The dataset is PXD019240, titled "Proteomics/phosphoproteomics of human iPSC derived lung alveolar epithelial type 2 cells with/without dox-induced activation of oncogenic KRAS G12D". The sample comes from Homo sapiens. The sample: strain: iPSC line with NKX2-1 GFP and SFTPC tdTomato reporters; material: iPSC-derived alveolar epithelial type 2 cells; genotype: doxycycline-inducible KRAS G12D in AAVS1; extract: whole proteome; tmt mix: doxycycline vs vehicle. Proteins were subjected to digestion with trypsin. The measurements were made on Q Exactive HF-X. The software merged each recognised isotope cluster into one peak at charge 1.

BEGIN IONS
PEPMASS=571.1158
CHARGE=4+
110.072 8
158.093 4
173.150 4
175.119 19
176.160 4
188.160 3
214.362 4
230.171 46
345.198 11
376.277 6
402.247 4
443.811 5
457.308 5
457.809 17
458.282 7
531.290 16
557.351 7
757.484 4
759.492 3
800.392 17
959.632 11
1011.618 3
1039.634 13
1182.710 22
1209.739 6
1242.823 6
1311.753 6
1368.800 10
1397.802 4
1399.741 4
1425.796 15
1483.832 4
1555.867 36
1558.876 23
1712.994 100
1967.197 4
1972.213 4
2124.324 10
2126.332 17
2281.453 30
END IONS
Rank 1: [TMT6plex]-THK[TMT6plex]VDLGLPEK[TMT6plex]K[TMT6plex], 90%
Modified residues: a TMT 6/10/11-plex tag on the N-terminus, a TMT 6/10/11-plex tag on K3, a TMT 6/10/11-plex tag on K11 and a TMT 6/10/11-plex tag on K12
Molecular formula: C93[13C]16H185N21[15N]4O26
Theoretical neutral mass: 2280.4341 Da
Precursor mass error: +0.0 ppm
Bonds covered: 4 of 11
From protein: Lysine-rich nucleolar protein 1 (KNOP1, Q1ED39)
Protein positions: 5-16
Observed mass: 2280.434 Da
Residues whose order the peaks leave open: T1-D5, L6-G7, P9-K11
Ions assigned:
* 110.072 = H immonium
* 230.171 = whole tag
* 376.277 = y(1)
* 959.632 = y(4)
* 1039.634 = b(5)
* 1209.739 = b(7)
* 1242.823 = y(7)
* 2281.453 = precursor